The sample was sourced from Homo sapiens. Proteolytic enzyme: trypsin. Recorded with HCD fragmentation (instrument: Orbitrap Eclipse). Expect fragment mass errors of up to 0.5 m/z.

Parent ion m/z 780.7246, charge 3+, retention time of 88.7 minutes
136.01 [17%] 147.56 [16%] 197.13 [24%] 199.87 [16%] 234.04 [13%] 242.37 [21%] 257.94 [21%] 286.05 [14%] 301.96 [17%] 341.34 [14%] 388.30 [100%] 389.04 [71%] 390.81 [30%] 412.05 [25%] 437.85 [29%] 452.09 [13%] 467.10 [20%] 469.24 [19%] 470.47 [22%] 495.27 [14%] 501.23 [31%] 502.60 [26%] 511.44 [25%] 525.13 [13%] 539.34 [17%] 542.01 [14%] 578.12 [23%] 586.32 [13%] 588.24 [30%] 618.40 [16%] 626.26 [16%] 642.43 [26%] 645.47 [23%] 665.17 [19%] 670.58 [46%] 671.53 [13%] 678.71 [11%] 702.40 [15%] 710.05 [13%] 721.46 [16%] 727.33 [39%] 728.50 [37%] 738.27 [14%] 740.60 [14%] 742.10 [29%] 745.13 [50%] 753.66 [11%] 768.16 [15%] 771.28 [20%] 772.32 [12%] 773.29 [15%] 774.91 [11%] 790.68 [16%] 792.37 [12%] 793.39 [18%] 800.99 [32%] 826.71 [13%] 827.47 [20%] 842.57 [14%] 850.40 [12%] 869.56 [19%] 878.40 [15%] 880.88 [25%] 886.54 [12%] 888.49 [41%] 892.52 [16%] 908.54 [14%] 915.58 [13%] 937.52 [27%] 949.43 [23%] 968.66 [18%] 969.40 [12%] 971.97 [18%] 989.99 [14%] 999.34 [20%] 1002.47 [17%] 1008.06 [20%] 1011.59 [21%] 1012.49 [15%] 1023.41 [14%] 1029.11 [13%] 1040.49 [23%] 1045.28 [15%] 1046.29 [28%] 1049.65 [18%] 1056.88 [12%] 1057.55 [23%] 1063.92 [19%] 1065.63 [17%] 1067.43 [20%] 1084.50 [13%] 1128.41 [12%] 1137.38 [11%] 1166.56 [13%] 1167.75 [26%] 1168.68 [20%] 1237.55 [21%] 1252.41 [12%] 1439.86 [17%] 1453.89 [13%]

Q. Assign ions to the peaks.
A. 234.04 = y2 | 388.30 = y4 | 501.23 = y5 | 827.47 = y8 | 1057.55 = y10 | 678.71 = y13^2+ | 727.33 = y14^2+ | 389.04 = b4 | 888.49 = b9 | 1084.50 = b11 | 642.43 = b13^2+ | 771.28 = b8-H2O | 774.91 = precursor-H2O^3+ | 772.32 = b8-H2O 13C

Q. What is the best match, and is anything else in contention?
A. ADSDVADDVPVAQETVQVIPGSK
Confidence: confident

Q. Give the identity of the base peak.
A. The signal at m/z 388.30 corresponds to y4, namely the last 4 residues (PGSK), charge 1+.